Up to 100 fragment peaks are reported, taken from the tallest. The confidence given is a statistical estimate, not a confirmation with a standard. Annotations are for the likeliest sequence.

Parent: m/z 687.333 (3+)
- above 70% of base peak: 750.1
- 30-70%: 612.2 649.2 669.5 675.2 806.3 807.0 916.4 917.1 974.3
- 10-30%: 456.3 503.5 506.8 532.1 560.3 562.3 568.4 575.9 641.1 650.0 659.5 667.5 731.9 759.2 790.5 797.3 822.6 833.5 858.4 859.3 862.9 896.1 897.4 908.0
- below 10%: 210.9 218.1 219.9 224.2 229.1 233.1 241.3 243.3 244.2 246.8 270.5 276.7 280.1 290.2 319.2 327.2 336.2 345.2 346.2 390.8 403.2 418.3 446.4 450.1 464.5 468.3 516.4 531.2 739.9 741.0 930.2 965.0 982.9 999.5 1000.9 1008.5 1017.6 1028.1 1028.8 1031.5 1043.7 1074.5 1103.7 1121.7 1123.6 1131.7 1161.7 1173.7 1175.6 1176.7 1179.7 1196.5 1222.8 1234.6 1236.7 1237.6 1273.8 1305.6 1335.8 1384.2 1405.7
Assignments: 229.1 is b2, 468.3 is y4, 562.3 is b5, 568.4 is y9++, 675.2 is b11++ or b6, 741.0 is y12-H2O++, 750.1 is y12++, 797.3 is b13++ or y13-H2O++, 806.3 is y13++, 916.4 is y15++, 974.3 is y16++
Match: IDGYIISYR[Label:13C(6)15N(4)]EEDQPADR[Label:13C(6)15N(4)]
Assignment confidence: 0.95
Chemical formula: C76[13C]12H134N16[15N]8O32
Intensity explained: 29%
Backbone bonds with an ion: 6 of 16
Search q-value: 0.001
Protein: Titin (Ttn, A2ASS6)
Taxon: Mus musculus
Observed mass: 2058.977 Da
Order taken from the database: G3-Y4, I6-Y8, R9-Q13, P14-R17

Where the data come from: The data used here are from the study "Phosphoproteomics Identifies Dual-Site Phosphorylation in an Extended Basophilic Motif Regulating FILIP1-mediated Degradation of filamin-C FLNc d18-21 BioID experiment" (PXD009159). Sample species: Mus musculus. Triple SILAC C2 myotubes with electrical pulse stimulation for 4 h, 50 µM biotin for 24 h, lysates mixed 1:1:1, streptavidin bead capture, on-bead trypsin digestion, nano-RPLC C18 on LTQ Orbitrap Elite with CID. Experimental condition: strain: C2; material: myotubes; treatment: electrical pulse stimulation 4 h; time: differentiation day 4; extract: streptavidin pull-down of biotinylated proteins; mixed conditions: BirA* control, BirA*-FLNc d18-21 with biotin, BirA*-FLNc d18-21 without biotin. For digestion, trypsin was used. The mass spectrometer was LTQ Orbitrap Elite. Fragment masses are of low resolution, good to about 0.5 m/z.